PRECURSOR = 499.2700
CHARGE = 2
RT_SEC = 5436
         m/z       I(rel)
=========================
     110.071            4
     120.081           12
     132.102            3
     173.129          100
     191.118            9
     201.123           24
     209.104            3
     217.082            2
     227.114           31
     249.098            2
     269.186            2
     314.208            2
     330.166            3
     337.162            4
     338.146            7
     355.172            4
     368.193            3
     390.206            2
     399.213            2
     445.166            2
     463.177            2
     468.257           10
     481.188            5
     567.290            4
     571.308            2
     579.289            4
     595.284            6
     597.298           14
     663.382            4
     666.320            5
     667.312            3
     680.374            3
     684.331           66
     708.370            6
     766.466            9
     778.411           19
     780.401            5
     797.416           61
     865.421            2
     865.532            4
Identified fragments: {"immonium H": 110.07, "a2": 173.13, "b2": 201.12, "y2-H2O": 209.10, "int. SE": 217.08, "y2": 227.11, "b3": 314.21, "int. LSE": 330.17, "y3-H2O": 337.16, "y3-NH3": 338.15, "y3": 355.17, "y7-H2O++": 390.21, "y7++": 399.21, "y4": 468.26, "y5-H2O": 579.29, "y5": 597.30, "y6-H2O": 666.32, "y6": 684.33, "y7": 797.42}
Candidate: SLLSELQHA, probability 99%
PTMs: none
Monoisotopic mass: 996.5240 Da
Precursor mass error: +1.4 ppm
Explained intensity: 77%
Backbone bonds with an ion: 6 of 8
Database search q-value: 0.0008
Source protein: Guanylate-binding protein 5 (GBP5, Q96PP8)
Protein's organism: Homo sapiens
Neutral mass: 996.525 Da
Order not fixed by the main ion series: S1-L2, H8-A9

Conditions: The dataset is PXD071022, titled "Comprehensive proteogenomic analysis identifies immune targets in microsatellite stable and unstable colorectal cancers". The sample comes from Homo sapiens. Sample details: material: primary tumor tissue (rectum); clinical group: rectum adenocarcinoma; extract: HLA class I peptides (W6/32 immunoprecipitation). The peptides were measured without protease digestion. Data were collected on Orbitrap Ascend.